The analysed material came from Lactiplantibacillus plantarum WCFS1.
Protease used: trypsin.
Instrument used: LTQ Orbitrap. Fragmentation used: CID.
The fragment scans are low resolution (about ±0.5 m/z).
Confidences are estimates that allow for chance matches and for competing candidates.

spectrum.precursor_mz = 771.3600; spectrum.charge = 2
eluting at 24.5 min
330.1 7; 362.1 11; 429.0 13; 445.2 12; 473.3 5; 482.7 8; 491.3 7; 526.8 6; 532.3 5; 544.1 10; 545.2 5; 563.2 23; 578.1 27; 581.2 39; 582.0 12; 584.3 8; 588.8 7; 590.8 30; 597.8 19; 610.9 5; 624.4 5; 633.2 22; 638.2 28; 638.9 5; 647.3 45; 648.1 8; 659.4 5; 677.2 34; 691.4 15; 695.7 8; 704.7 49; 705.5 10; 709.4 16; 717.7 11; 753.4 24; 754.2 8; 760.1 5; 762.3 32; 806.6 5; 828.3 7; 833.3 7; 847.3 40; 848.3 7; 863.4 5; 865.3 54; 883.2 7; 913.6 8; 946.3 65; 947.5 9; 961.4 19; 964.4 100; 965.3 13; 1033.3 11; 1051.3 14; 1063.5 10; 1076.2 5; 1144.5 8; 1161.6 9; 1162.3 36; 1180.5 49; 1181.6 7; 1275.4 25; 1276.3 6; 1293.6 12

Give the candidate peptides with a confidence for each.
#1 EGGHTVGAGVVSEIDD (0.99)

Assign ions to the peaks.
362.1: y3; 482.7: b11^2+; 563.2: b6-H2O; 578.1: y5; 581.2: b6; 590.8: b13^2+; 638.2: b7; 647.3: b14^2+; 677.2: y6; 704.7: b15^2+; 762.3: precursor-H2O^2+; 833.3: y8; 847.3: b10-H2O; 865.3: b10; 946.3: b11-H2O; 961.4: y10; 964.4: b11; 965.3: b11 13C; 1051.3: b12; 1161.6: y12; 1180.5: b13; 1181.6: b13 13C; 1293.6: b14

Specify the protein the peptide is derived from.
Elongation factor Tu (tuf, Q88VE0), residues 380 to 395.

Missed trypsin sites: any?
No site was missed.

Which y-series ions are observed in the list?
y3, y5, y6, y8, y10 and y12.

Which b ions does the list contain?
b6, b7, b10, b11, b12, b13, b14 and b15.